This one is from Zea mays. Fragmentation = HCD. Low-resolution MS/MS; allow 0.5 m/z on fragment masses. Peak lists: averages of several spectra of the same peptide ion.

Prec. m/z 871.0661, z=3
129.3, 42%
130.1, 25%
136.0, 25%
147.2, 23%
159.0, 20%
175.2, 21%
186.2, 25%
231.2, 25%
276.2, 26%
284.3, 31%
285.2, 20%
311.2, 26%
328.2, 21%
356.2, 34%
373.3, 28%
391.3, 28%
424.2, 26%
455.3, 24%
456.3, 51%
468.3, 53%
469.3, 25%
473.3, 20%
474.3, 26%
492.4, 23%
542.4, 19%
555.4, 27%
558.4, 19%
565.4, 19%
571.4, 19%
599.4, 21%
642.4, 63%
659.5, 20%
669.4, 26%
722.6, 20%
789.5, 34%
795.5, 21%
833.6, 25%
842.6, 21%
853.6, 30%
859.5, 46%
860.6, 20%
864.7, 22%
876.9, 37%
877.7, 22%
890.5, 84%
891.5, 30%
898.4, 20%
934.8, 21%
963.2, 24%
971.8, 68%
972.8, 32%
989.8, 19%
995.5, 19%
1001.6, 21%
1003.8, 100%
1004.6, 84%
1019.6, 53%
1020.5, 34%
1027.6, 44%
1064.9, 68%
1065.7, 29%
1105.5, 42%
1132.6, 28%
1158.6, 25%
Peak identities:
y8	890.5
y6	642.4
y9	1019.6
y4	468.3
b8	859.5
b10	1027.6
y16^2	876.9
b4	356.2
y9 isotope	1020.5
y7	789.5
y2	284.3
y8 isotope	891.5
y10	1132.6
y5	555.4
y23^3	833.6
y3^2	186.2
y1	147.2
y17^2	934.8
b8-NH3	842.6
b6-NH3	599.4
b8 isotope	860.6
Candidates, best first:
* LGNALM[Oxidation]QDPAM[Oxidation]SSMLETFSSPSHK | low
* LGNALM[Oxidation]QDPAMSSM[Oxidation]LETFSSPSHK | low